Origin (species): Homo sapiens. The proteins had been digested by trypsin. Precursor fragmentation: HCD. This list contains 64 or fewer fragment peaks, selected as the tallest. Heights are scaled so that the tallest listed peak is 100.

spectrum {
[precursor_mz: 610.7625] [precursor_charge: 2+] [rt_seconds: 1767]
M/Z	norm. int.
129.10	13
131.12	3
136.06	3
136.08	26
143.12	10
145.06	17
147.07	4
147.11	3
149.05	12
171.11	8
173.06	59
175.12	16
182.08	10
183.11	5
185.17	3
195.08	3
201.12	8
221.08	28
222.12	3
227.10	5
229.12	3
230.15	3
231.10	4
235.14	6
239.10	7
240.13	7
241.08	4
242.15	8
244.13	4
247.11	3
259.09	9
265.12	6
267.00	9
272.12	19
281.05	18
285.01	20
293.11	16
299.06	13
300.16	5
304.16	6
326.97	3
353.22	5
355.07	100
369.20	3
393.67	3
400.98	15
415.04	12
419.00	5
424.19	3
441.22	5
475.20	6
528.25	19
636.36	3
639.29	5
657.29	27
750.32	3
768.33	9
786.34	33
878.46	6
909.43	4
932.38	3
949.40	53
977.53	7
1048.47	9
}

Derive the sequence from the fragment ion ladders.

The precursor ion (m/z 610.7625, charge 2+) has a neutral mass of 1219.510 Da.

Starting from water plus a proton (19.018), the y series reads from the C-terminus:
y1 175.12: +156.10 = R
y2 304.16: +129.04 = E
y3 441.22: +137.06 = H
y4 528.25: +87.03 = S
y5 657.29: +129.04 = E
y6 786.34: +129.05 = E
y7 949.40: +163.06 = Y
y8 1048.47: +99.07 = V
What remains between the final y ion and the whole peptide (MH+)? 172.05 = possibly D + G (order not shown)

b series, N-terminal end first, starting from the mass of a proton (1.007):
b(n) 173.06: +172.05 = possibly D + G (order not shown)
b(n) 272.12: +99.06 = V

These singly charged ions give only part of the sequence: [172.05 Da]VYEESHER.

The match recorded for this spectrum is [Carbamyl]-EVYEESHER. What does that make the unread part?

172.05 = [Carbamyl]-E (calculated 172.048)
Its calculated mass is 1219.511 Da, and the precursor gives 1219.510.

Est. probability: 99%
Peak identities: Y immonium = 136.08; a1 = 145.06; b1 = 173.06; y1 = 175.12; int EE-CO = 231.10; int EE-H2O = 241.08; a2 = 244.13; int EE = 259.09; int YE-CO = 265.12; b2 = 272.12; int YE = 293.11; y2 = 304.16; y6^2+ = 393.67; y3-NH3 = 424.19; y3 = 441.22; y7^2+ = 475.20; y4 = 528.25; y5-H2O = 639.29; y5 = 657.29; y6-H2O = 768.33; y6 = 786.34; y7-NH3 = 932.38; y7 = 949.40; y8 = 1048.47